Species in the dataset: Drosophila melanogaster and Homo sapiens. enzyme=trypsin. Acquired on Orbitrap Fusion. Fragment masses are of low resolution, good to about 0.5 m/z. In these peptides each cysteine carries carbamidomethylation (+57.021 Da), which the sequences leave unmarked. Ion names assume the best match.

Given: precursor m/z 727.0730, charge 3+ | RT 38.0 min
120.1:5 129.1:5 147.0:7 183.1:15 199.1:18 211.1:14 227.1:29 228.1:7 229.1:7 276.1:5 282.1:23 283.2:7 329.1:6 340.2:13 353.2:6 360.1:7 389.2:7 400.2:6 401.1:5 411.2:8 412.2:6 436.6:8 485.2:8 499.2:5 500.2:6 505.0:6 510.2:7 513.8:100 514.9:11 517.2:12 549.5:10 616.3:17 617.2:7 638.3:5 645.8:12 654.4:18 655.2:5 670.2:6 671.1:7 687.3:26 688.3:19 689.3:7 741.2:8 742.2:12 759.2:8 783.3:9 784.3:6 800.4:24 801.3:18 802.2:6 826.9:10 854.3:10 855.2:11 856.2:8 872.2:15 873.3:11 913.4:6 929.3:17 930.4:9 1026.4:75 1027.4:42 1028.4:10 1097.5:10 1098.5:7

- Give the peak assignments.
  147.0 → y1
276.1 → y2
389.2 → y3
517.2 → y4
616.3 → y5
687.3 → y6
800.4 → y7
929.3 → y8
1026.4 → y9
513.8 → y9 2+
1097.5 → y10
549.5 → y10 2+
654.4 → y12 2+
360.1 → b3
872.2 → b8
436.6 → b8 2+
129.1 → y1-H2O
499.2 → y4-H2O
500.2 → y4-NH3
671.1 → b6-NH3
855.2 → b8-NH3
645.8 → y12-NH3 2+ or y12-H2O 2+
783.3 → b7-H2O or y7-NH3
854.3 → b8-H2O or y16 2+
617.2 → y5 M+1
873.3 → b8 M+1
930.4 → y8 M+1
1027.4 → y9 M+1
1098.5 → y10 M+1

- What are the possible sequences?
  LDMINTLAPLAPELAVQLEK
Match confidence: high

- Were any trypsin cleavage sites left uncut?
  No missed sites.